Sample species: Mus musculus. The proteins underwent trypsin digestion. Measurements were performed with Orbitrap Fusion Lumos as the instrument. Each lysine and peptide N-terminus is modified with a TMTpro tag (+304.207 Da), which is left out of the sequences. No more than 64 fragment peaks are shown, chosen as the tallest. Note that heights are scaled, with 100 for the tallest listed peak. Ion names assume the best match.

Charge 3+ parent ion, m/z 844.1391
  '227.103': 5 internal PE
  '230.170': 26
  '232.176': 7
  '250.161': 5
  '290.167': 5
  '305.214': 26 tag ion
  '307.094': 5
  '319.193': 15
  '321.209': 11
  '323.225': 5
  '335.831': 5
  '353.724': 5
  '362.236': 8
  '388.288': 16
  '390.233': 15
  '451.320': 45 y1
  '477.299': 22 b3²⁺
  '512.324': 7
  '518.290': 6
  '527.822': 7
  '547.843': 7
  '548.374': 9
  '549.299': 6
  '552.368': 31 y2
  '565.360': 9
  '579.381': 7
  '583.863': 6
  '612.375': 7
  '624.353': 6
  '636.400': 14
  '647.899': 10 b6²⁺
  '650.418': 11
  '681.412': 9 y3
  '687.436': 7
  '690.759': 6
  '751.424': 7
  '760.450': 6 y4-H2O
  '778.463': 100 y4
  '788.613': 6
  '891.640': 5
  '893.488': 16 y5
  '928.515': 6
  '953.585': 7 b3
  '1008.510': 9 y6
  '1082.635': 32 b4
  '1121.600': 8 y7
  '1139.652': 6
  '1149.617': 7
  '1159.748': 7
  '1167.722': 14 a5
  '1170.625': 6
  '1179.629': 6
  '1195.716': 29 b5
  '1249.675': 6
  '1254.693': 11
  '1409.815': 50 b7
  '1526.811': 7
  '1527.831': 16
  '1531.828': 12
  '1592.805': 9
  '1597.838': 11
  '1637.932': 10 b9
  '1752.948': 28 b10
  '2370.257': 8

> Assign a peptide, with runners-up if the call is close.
{"TKDEIVDIDDPETK": "99%"}